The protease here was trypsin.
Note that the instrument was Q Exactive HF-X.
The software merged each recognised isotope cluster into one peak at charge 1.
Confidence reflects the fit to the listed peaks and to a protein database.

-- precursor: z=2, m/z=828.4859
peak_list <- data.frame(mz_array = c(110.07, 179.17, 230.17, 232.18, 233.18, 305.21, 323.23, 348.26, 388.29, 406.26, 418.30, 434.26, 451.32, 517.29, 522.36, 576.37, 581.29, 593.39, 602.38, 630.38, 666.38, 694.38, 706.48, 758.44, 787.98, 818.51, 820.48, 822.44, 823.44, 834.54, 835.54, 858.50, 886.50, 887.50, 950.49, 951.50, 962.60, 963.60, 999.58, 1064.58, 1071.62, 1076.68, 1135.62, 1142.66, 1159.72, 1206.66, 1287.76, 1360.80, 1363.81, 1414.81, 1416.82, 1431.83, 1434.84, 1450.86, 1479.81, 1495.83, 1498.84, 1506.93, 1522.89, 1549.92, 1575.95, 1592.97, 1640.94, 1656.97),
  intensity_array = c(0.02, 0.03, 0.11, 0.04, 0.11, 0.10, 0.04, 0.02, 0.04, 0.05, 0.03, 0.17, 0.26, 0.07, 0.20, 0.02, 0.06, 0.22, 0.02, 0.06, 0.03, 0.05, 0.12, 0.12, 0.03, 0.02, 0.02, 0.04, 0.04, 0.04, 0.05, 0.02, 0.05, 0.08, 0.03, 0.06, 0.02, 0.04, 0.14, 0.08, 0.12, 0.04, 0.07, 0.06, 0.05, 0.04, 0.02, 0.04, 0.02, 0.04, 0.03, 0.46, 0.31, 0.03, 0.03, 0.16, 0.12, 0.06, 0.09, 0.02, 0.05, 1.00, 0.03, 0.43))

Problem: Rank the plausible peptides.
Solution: (+304.21)-EM(+15.99)LQQLAAK(+304.21)
Estimated confidence: high

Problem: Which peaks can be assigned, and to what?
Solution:
451.32  y1
593.39  y3
522.36  y2
434.26  b1
999.58  b6-CH4SO
706.48  y4
758.44  b4-CH4SO
305.21  tag ion
517.29  b2-CH4SO
581.29  b2
630.38  b3-CH4SO
886.50  b5-CH4SO
406.26  a1
694.38  b3
834.54  y5
822.44  b4
950.49  b5
666.38  a3
962.60  y6
576.37  y3-NH3

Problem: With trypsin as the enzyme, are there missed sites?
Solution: Zero.